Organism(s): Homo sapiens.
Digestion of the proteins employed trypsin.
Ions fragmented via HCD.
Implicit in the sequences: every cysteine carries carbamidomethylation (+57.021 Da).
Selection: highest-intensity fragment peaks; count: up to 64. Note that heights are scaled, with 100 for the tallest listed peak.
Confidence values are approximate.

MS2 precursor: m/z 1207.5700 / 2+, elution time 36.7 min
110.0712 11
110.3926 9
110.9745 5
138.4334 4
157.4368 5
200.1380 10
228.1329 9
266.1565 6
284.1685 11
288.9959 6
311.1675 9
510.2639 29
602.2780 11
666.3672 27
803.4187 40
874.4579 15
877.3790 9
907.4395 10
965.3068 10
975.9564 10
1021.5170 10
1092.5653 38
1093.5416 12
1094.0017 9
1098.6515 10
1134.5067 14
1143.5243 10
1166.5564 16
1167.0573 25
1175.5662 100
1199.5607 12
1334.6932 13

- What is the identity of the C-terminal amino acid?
  Lysine [K].

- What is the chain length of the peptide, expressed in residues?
  It has 21 residues.

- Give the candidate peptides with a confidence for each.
  NLTASDM[Oxidation]TTELEAFAHRPEHK, probability 0.99

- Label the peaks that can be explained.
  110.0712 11 immonium H
110.3926 9 unknown
110.9745 5 unknown
138.4334 4 unknown
157.4368 5 unknown
200.1380 10 a2
228.1329 9 b2
266.1565 6 unknown
284.1685 11 y2
288.9959 6 unknown
311.1675 9 b3-H2O
510.2639 29 y4
602.2780 11 b6
666.3672 27 y5
803.4187 40 y6
874.4579 15 y7
877.3790 9 unknown
907.4395 10 unknown
965.3068 10 unknown
975.9564 10 unknown
1021.5170 10 y8
1092.5653 38 y9
1093.5416 12 unknown
1094.0017 9 y19++
1098.6515 10 unknown
1134.5067 14 b20++
1143.5243 10 unknown
1166.5564 16 unknown
1167.0573 25 unknown
1175.5662 100 parent-CH4SO++
1199.5607 12 unknown
1334.6932 13 y11